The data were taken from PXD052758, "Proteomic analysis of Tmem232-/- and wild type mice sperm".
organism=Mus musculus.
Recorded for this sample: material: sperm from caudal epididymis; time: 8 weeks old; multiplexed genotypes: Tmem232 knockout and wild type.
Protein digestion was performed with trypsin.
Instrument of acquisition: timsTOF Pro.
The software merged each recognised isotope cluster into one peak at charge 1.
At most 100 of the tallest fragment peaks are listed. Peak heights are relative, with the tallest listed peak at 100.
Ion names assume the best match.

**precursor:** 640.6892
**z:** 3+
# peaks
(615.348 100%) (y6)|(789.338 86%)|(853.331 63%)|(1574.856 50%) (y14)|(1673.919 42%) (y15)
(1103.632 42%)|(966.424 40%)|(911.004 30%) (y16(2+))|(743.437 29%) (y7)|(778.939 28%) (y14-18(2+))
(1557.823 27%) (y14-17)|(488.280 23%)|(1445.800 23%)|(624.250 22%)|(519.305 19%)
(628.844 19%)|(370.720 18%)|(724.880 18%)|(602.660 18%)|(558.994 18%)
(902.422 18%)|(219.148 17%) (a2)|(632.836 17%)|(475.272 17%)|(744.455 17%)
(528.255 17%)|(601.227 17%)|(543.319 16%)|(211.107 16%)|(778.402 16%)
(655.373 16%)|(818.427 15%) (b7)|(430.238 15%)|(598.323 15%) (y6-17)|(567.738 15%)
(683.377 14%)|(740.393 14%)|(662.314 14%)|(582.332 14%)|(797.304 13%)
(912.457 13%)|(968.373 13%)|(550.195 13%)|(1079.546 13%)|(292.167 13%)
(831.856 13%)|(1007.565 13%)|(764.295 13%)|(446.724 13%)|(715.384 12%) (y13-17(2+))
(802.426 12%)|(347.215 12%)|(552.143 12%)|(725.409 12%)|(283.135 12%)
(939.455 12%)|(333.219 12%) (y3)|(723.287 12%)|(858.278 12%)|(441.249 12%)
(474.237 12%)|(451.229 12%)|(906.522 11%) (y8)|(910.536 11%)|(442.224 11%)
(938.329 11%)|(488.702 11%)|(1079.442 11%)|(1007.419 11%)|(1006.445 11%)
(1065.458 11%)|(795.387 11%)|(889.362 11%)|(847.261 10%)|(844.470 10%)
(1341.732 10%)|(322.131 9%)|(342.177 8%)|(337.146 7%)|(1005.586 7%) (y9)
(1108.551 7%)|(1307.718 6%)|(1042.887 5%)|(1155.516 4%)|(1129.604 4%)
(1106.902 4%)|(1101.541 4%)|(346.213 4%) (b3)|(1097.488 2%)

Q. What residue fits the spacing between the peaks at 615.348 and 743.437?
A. Taking the difference yields 128.089, in agreement with lysine (K), residue mass 128.095.

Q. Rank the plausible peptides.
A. VFVQTDKPVYKPGQSVK
Conf.: 0.99

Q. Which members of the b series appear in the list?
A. b3 and b7.

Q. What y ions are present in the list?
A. y3, y6, y7, y8, y9, y14, y15 and y16.

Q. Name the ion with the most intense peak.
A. It is y6 at m/z 615.348: the last 6 residues (PGQSVK), charge 1+.

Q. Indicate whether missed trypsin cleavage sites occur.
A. No site was missed.